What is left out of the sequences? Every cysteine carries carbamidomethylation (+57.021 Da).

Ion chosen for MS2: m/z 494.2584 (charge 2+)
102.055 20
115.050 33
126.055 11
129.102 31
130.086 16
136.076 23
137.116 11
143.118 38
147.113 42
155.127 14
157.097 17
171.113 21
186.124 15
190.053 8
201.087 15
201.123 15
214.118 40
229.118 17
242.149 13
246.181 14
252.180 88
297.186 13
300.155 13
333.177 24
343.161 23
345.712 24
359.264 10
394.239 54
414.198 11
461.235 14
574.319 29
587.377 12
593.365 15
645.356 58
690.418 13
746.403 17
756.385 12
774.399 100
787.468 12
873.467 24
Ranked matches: {"[Carbamyl]-AVEALQGEK": "99%"}
Mods: carbamylation on the N-terminus
Calculated monoisotopic mass: 986.5033 Da
Mass error: -1.0 ppm
Source protein: Mitotic checkpoint serine/threonine-protein kinase BUB1 beta (BUB1B, O60566)
Organism: Homo sapiens
Order not shown by the fragments: G7-E8
Peak labels: 102.055 -> imm(E), 115.050 -> b1, 129.102 -> y1-H2O, 130.086 -> y1-NH3, 147.113 -> y1, 186.124 -> a2, 201.087 -> internal EA, 201.123 -> internal VE-CO, 214.118 -> b2, 229.118 -> internal VE, 242.149 -> internal LQ, 300.155 -> internal VEA, 333.177 -> y3, 343.161 -> b3, 414.198 -> b4, 461.235 -> y4, 574.319 -> y5, 645.356 -> y6, 756.385 -> y7-H2O, 774.399 -> y7, 873.467 -> y8

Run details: Species: Homo sapiens. Sample conditions: material: cells; strain: 143B.TK- and its rho0 derivative (mixed); method: SILAC labelling, Q Exactive; silac mix: rho0 cells versus parental 143B.TK- cells. Protein cleavage by trypsin. Precursor fragmentation: HCD.